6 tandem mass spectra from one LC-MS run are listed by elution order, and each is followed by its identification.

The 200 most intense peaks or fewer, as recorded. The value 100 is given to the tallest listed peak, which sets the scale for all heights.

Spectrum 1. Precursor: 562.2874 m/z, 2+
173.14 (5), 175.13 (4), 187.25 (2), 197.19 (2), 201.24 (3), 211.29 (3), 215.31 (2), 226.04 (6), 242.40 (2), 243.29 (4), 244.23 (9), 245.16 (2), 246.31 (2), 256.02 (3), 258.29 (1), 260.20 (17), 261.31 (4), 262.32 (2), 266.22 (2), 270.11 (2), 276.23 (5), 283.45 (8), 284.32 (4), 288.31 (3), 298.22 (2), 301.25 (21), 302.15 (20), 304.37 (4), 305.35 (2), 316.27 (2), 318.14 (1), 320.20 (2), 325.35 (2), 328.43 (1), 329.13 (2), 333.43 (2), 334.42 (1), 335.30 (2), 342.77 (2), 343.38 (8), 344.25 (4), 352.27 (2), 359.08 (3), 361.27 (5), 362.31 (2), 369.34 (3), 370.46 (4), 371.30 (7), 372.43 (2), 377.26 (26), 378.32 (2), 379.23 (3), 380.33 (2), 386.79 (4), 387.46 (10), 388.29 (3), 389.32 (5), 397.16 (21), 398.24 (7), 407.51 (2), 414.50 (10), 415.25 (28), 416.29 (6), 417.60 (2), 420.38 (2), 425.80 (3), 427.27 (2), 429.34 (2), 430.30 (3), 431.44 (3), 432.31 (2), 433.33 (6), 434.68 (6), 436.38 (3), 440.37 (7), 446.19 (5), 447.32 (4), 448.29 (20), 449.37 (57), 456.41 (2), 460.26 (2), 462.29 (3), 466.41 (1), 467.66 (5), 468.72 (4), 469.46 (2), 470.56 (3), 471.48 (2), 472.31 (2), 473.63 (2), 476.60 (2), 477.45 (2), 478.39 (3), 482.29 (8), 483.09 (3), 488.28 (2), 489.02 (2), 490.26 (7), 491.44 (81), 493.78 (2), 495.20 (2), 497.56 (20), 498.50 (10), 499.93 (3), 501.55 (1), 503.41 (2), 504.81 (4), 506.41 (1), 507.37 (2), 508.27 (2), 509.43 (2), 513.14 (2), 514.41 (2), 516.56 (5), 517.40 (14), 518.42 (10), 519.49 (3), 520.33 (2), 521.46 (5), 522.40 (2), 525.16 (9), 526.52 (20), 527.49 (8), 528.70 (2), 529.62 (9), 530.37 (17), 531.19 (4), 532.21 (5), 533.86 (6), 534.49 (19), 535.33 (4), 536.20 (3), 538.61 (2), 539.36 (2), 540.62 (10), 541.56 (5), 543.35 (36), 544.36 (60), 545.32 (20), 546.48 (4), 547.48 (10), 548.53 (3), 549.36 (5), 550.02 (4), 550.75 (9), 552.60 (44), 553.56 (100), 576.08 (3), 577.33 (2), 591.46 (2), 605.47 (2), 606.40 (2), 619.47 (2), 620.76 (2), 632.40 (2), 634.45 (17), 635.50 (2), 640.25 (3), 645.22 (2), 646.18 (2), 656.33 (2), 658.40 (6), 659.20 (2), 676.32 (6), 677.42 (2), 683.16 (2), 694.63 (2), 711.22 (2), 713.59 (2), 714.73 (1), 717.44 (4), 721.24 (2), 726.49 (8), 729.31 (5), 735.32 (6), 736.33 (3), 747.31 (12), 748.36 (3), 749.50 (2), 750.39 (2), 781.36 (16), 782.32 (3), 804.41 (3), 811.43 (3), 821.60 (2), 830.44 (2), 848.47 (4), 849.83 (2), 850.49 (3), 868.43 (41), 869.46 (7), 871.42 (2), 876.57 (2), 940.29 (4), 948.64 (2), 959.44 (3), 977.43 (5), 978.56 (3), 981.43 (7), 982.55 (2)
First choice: AALSM[Oxidation]SVATEK
Match probability: 0.99
Elemental formula: C46H82N12O18S | Error: +1.0 ppm | Stretches of unproven order: none
Annotation: y2+ (276.23); y3+ (377.26); y4+ (448.29); y5+ (547.48); y6+ (634.45); y7+ (781.36); y8+ (868.43); y9++ (491.44); b5+ (490.26); b7+ (676.32); b8+ (747.31); b9+ (848.47); b10+ (977.43); y4-H2O+ (430.30); y5-NH3+ (530.37); y9-H2O++ (482.29); b7-H2O+ (658.40); b9-H2O+ (830.44); b10-H2O+ (959.44); precursor-H2O++ (553.56); y3+ M+1 (378.32); y5-NH3+ M+1 (531.19); y5+ M+1 (548.53); y6+ M+1 (635.50); b7-H2O+ M+1 (659.20); b7+ M+1 (677.42); b8+ M+1 (748.36); y7+ M+1 (782.32); y8+ M+1 (869.46); b10+ M+1 (978.56)

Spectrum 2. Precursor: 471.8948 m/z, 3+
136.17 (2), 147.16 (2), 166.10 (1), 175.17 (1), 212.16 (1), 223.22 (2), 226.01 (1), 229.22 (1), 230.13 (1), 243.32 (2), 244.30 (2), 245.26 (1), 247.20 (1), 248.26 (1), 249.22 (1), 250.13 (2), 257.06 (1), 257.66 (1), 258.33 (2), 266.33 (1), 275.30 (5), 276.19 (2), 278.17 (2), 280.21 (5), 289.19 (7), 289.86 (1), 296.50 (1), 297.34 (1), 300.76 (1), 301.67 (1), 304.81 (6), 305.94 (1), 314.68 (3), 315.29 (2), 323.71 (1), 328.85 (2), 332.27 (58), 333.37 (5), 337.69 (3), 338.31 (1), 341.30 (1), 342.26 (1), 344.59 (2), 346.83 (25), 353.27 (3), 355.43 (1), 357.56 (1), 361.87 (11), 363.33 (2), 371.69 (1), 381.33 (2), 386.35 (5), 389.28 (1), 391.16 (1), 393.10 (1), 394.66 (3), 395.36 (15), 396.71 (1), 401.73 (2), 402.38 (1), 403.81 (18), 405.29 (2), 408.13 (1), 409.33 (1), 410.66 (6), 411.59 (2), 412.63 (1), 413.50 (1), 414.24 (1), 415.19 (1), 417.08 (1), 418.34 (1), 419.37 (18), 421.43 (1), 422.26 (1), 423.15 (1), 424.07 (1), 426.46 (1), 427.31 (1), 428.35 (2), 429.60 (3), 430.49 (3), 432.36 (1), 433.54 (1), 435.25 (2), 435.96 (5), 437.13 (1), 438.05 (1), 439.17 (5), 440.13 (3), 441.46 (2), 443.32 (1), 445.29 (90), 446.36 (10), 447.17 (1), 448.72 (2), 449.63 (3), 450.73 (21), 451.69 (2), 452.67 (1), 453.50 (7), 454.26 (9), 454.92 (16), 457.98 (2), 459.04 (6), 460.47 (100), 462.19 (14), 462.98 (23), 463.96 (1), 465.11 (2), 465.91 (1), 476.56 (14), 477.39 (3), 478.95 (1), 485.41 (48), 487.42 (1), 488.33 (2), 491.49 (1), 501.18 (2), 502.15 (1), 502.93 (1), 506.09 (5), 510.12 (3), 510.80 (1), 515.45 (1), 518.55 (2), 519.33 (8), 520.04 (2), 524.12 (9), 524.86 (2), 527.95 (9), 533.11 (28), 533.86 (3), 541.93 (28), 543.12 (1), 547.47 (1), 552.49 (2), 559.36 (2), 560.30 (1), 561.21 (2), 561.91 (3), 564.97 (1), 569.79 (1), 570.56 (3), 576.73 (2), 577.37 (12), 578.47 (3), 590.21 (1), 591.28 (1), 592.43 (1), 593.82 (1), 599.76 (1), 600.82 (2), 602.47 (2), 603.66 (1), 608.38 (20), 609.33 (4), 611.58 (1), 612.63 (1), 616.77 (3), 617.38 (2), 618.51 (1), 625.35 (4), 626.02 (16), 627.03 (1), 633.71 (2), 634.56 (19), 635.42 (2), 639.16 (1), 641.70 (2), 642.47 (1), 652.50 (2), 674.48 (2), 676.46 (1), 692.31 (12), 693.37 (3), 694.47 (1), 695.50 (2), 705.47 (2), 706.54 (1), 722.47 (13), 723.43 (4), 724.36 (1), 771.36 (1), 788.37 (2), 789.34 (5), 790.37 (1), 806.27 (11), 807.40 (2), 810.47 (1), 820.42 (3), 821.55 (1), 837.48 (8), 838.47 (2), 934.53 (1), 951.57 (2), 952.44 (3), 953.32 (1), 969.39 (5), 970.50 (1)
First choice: M[Oxidation]KETADNYLGQK
Match probability: 0.99
Elemental formula: C59H96N16O22S | Error: +1.4 ppm | Stretches of unproven order: M1-E3
Annotation: y1+ (147.16); y2+ (275.30); y3+ (332.27); y4+ (445.29); y5+ (608.38); y6+ (722.47); y6++ (361.87); y7+ (837.48); y7++ (419.37); y8++ (454.92); b3+ (405.29); b5+ (577.37); b6+ (692.31); b6++ (346.83); b7+ (806.27); b7++ (403.81); b8+ (969.39); b8++ (485.41); b9++ (541.93); b11++ (634.56); y4+ M+1 (446.36); b5+ M+1 (578.47); y5+ M+1 (609.33); b6+ M+1 (693.37); y6+ M+1 (723.43); b7+ M+1 (807.40); y7+ M+1 (838.47); b8+ M+1 (970.50)

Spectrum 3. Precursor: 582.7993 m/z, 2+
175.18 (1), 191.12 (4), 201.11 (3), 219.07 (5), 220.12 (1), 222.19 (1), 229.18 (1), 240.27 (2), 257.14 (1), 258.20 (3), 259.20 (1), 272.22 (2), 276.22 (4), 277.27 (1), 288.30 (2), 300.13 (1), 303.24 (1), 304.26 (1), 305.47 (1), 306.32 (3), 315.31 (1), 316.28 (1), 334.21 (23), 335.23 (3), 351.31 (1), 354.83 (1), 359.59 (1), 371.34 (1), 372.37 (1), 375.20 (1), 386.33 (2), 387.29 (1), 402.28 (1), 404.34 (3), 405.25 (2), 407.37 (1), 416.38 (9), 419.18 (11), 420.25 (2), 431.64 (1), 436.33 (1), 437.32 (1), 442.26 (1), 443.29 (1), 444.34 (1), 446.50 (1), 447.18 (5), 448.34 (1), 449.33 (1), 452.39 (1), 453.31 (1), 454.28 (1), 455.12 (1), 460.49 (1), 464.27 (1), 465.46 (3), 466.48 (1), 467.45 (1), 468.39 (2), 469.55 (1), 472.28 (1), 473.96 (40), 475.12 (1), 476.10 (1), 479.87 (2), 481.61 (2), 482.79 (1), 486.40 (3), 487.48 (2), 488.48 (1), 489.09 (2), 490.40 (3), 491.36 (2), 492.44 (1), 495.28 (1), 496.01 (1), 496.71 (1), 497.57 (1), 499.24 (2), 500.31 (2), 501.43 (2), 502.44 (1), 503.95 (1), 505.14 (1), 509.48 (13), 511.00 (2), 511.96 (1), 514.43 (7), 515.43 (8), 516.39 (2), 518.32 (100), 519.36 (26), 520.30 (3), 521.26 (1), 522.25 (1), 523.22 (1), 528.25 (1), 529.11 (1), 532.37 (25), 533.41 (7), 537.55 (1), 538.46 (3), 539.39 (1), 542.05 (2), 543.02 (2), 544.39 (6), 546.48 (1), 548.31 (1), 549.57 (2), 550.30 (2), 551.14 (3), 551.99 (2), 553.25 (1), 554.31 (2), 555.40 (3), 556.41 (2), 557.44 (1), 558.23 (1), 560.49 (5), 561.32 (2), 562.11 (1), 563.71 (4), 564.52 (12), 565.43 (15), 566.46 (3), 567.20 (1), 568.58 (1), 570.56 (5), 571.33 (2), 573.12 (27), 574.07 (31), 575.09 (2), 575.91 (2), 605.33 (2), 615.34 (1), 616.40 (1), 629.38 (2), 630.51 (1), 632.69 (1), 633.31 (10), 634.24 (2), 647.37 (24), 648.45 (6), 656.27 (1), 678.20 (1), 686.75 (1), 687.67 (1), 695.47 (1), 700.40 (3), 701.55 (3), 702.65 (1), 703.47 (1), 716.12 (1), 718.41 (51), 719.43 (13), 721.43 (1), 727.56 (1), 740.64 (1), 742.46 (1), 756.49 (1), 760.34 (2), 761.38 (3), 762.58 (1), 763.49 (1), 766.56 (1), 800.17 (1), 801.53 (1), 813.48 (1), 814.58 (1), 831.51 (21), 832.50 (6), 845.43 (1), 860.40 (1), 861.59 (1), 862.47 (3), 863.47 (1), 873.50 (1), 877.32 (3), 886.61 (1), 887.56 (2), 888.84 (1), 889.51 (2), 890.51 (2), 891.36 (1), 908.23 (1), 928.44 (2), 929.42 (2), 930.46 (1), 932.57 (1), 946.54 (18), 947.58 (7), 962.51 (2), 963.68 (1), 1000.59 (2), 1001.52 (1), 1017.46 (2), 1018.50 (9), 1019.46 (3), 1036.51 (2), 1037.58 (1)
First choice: FADIADQKEK
Match probability: 0.99
Elemental formula: C51H81N13O18 | Error: +1.5 ppm | Stretches of unproven order: none
Annotation: y2+ (276.22); y3+ (404.34); y4+ (532.37); y5+ (647.37); y6+ (718.41); y7+ (831.51); y7++ (416.38); y8+ (946.54); y8++ (473.96); y9++ (509.48); b2+ (219.07); b3+ (334.21); b4+ (447.18); b5+ (518.32); b6+ (633.31); b7+ (761.38); b8+ (889.51); b9+ (1018.50); y2-H2O+ (258.20); y4-H2O+ (514.43); y6-H2O+ (700.40); y8-H2O+ (928.44); b2-H2O+ (201.11); b5-H2O+ (500.31); a2+ (191.12); a4+ (419.18); precursor-H2O++ (574.07); b4+ M+1 (448.34); b5+ M+1 (519.36); y4+ M+1 (533.41); b6+ M+1 (634.24); y5+ M+1 (648.45); y6+ M+1 (719.43); y7+ M+1 (832.50); b8+ M+1 (890.51); y8+ M+1 (947.58); b9+ M+1 (1019.46)

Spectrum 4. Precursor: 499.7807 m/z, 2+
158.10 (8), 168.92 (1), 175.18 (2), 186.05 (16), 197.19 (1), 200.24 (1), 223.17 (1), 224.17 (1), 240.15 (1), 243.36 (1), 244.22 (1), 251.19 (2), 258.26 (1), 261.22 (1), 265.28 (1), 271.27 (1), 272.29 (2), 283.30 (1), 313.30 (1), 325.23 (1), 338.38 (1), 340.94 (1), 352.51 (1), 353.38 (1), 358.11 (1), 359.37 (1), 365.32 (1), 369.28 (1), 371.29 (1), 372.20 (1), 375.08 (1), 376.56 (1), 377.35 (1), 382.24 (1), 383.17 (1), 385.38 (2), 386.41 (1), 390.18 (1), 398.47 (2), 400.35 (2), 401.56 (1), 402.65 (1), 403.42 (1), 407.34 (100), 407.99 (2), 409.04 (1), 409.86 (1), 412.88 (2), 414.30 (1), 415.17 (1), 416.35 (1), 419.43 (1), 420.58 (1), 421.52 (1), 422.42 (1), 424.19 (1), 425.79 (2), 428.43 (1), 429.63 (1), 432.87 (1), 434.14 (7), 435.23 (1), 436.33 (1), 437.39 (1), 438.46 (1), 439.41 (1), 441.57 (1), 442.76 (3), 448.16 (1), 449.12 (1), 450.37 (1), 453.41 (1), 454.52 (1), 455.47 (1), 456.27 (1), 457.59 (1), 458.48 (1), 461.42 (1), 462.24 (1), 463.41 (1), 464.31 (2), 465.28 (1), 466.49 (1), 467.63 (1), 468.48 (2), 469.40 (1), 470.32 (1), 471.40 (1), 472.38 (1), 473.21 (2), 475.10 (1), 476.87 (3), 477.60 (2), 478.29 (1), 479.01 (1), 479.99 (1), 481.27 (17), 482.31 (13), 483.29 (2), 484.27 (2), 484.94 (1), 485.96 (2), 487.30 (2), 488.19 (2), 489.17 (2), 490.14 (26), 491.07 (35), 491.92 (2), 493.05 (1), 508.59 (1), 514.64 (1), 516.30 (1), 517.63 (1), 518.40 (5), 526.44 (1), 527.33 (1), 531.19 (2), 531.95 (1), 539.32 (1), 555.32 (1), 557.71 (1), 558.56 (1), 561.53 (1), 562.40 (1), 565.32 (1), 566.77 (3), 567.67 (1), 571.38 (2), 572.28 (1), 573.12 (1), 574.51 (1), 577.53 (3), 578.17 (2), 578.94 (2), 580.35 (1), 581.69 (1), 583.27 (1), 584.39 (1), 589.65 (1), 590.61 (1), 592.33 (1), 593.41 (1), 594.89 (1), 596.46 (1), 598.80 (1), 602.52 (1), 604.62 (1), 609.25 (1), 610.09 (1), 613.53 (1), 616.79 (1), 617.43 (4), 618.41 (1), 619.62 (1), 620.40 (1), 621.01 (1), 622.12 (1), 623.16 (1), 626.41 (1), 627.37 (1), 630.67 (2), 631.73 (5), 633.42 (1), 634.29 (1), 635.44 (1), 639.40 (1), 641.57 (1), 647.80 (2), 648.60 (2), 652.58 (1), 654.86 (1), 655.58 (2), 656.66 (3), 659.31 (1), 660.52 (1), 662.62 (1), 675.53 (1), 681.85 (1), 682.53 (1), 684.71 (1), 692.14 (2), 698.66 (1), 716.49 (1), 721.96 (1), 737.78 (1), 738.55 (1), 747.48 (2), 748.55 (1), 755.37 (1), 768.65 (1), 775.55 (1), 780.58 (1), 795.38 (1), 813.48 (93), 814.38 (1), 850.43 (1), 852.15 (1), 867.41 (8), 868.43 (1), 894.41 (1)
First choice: NAPVVKEEL
Match probability: 0.99
Elemental formula: C44H75N11O15 | Error: +2.4 ppm | Stretches of unproven order: P3-V4, K6-E8
Annotation: y4+ (518.40); y5+ (617.43); y7+ (813.48); y7++ (407.34); y8++ (442.76); b2+ (186.05); b5+ (481.27); b8+ (867.41); a2+ (158.10); precursor-H2O++ (491.07); y5+ M+1 (618.41); y7+ M+1 (814.38); b8+ M+1 (868.43)

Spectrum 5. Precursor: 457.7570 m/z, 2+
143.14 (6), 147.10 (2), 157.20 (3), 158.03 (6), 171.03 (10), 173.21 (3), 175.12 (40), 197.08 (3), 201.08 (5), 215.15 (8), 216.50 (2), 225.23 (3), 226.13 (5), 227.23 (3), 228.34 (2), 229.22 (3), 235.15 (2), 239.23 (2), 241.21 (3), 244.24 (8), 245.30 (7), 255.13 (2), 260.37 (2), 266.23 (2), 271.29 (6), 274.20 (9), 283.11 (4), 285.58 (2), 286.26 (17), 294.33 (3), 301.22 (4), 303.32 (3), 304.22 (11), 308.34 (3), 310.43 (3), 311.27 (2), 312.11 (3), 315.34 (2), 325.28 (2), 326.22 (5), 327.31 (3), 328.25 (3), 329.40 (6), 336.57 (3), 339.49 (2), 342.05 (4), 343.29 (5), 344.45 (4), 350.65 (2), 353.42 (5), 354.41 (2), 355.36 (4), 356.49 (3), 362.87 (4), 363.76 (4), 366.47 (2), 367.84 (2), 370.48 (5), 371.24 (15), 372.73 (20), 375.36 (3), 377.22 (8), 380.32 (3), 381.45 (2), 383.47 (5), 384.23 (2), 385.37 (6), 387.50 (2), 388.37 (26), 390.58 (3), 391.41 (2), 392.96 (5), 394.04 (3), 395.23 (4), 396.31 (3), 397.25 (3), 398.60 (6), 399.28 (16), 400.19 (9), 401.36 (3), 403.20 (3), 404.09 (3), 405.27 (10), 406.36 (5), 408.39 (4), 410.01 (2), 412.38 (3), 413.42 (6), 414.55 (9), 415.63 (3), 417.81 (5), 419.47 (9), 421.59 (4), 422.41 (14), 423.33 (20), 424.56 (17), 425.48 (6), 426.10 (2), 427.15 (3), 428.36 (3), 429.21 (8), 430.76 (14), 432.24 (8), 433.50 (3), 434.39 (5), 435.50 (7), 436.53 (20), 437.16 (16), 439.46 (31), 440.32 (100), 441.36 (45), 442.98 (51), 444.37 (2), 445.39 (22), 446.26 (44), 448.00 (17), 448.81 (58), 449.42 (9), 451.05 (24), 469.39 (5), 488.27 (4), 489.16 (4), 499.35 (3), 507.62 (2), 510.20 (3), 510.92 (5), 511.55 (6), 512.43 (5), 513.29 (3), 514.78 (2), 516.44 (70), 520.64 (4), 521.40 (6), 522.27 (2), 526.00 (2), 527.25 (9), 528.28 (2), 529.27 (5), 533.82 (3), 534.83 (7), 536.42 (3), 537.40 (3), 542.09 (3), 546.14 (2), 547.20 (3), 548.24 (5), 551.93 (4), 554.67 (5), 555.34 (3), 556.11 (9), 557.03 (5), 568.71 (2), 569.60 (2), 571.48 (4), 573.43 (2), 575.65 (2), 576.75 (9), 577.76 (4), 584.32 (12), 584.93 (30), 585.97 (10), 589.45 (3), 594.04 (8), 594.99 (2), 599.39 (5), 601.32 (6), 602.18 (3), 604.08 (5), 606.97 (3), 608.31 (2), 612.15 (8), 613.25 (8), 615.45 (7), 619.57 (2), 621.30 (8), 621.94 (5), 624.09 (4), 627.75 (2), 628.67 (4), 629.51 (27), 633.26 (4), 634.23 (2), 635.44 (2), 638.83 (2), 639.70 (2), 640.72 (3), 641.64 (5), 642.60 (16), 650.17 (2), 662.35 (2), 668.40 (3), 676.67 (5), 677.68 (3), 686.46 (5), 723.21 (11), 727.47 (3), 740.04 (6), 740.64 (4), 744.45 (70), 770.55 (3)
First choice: GLDIQNVR
Match probability: 0.99
Elemental formula: C38H67N13O13 | Error: +1.4 ppm | Stretches of unproven order: G1-L2
Annotation: y1+ (175.12); y2+ (274.20); y3+ (388.37); y4+ (516.44); y5+ (629.51); y6+ (744.45); b3+ (286.26); b4+ (399.28); precursor-H2O++ (448.81)

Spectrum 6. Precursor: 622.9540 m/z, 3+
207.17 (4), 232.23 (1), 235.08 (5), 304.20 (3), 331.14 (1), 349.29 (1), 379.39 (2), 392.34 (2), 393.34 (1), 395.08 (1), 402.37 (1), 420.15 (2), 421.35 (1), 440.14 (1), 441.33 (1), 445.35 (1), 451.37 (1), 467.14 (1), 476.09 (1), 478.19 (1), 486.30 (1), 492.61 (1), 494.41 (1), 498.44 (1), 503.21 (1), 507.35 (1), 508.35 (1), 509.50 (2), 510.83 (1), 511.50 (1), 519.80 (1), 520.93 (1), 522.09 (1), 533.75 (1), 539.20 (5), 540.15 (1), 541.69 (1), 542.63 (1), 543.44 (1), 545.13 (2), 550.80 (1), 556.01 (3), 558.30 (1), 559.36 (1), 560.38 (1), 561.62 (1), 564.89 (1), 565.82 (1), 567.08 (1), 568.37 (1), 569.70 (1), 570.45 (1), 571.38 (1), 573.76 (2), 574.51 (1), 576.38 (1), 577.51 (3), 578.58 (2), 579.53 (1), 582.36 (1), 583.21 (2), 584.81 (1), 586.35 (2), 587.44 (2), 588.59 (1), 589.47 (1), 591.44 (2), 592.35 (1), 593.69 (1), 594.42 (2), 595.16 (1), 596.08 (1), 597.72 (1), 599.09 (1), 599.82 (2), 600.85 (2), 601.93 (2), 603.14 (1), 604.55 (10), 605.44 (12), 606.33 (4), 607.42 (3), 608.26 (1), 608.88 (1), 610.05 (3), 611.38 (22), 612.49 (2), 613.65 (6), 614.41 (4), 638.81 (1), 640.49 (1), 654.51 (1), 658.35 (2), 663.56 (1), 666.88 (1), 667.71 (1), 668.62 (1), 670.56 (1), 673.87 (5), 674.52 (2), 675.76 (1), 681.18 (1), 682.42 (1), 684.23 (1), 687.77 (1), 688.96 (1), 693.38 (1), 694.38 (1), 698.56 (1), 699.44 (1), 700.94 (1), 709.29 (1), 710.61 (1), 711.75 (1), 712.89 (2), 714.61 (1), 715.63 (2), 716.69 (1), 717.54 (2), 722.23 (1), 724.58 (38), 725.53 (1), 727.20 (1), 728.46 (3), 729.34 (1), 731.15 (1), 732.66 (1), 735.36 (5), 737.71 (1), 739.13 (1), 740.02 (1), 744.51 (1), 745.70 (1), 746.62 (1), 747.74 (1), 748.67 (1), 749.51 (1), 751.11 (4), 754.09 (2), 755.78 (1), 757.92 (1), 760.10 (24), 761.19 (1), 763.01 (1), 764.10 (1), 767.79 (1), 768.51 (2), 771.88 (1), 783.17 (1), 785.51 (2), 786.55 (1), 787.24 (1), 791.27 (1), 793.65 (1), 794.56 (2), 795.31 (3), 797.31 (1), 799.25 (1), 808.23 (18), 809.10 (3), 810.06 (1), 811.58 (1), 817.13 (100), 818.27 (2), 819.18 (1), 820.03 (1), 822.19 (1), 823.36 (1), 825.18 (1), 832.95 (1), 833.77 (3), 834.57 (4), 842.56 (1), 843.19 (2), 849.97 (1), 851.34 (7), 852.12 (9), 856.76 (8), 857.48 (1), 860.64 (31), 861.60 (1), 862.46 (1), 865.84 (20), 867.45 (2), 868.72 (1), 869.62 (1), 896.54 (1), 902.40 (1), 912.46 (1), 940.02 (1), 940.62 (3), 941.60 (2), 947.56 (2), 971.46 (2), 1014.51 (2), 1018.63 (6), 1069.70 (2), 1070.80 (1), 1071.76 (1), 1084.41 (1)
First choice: FSNATDFIWSQEEHR
Match probability: 0.99
Elemental formula: C83H115N23O27 | Error: +3.7 ppm | Stretches of unproven order: D6-I8, S10-R15
Annotation: y6+ (785.51); y7+ (971.46); y10++ (673.87); y11++ (724.58); y12++ (760.10); y13++ (817.13); y14++ (860.64); b2+ (235.08); b4+ (420.15); a2+ (207.17); y13-H2O++ or y13-NH3++ (808.23)

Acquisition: In terms of species, the sample is from Magallana gigas. Experimental condition: material: gill mitochondria. The enzyme used for digestion was trypsin. Which fragmentation method? CID. Low-resolution MS/MS; allow 0.5 m/z on fragment masses.